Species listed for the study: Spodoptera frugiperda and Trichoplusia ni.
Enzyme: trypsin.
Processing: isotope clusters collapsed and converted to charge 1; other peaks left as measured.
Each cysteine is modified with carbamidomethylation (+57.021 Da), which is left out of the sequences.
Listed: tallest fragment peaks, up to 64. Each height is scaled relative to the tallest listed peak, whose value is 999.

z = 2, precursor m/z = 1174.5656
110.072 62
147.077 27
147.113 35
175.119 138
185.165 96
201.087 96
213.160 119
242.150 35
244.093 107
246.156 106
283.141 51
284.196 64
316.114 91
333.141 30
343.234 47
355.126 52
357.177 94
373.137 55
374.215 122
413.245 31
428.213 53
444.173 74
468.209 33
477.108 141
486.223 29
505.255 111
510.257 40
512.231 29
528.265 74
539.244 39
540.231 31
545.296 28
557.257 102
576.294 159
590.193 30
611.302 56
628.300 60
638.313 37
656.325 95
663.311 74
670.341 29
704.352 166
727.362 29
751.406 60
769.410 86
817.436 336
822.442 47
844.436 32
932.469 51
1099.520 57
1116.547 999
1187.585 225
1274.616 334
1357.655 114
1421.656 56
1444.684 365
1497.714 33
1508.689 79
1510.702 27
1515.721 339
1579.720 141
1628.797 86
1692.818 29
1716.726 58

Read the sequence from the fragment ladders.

The neutral mass calculated from the precursor m/z 1174.5656 and charge 2+ is 2347.117 Da.

The y series goes from the C-terminus, and its starting value is water plus a proton (19.018):
y1 175.119: +156.101 = R
y2 246.156: +71.037 = A
y3 374.215: +128.059 = Q
y4 505.255: +131.040 = M
y5 576.294: +71.039 = A
y6 704.352: +128.058 = Q
y7 817.436: +113.084 = L/I
y8 932.469: +115.033 = D
y10 1116.547: +184.078 = maybe P + S; order not shown
y11 1187.585: +71.038 = A
y12 1274.616: +87.031 = S
y13 1421.656: +147.040 = M(+15.99)
y14 1508.689: +87.033 = S
y15 1579.720: +71.031 = A
y16 1692.818: +113.098 = L/I
Gap between the last y ion and the whole peptide (MH+): 655.31 = residues left unassigned

The b ions, taken from the N-terminus, build up from a proton (1.007):
b2 213.160: +212.153 = maybe L/I + V; order not shown
b3 284.196: +71.036 = A
b5 528.265: +244.069 = maybe D + E, or M(+15.99) + P; order not shown
b6 656.325: +128.060 = Q
b7 769.410: +113.085 = L/I

Together the steps give [212.153]A[244.069]QLASM(+15.99)SA[184.078]DLQAMQAR, with each open stretch written as its mass. L is written for L/I.

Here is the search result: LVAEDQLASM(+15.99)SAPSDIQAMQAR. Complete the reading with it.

212.153 Da is LV, whose residues add up to 212.152.
244.069 Da is ED, whose residues add up to 244.070.
184.078 Da is PS, whose residues add up to 184.085.
Whole peptide: calculated 2347.115 Da, measured 2347.117.

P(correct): 0.99
Fragment matches:
y10 1116.547
y14-CH4SO 1444.684
y15-CH4SO 1515.721
y7 817.436
y12 1274.616
y11 1187.585
y6 704.352
y5 576.294
y15 1579.720
y1 175.119
y3 374.215
b2 213.160
y13-CH4SO 1357.655
y4 505.255
int. DQ 244.093
y2 246.156
a2 185.165
int. AE 201.087
b6 656.325
int. DQL 357.177
int. AED 316.114
b7 769.410
y16-CH4SO 1628.797
y14 1508.689
int. AEDQ 444.173
b5 528.265
b3 284.196
b7-H2O 751.406
y10-NH3 1099.520
y13 1421.656
int. EDQ 373.137
int. DQLA 428.213
int. EDQ-H2O 355.126
y8 932.469
b8-H2O 822.442
b5-H2O 510.257
b6-H2O 638.313
int. QL 242.150
y16 1692.818
int. EDQL 486.223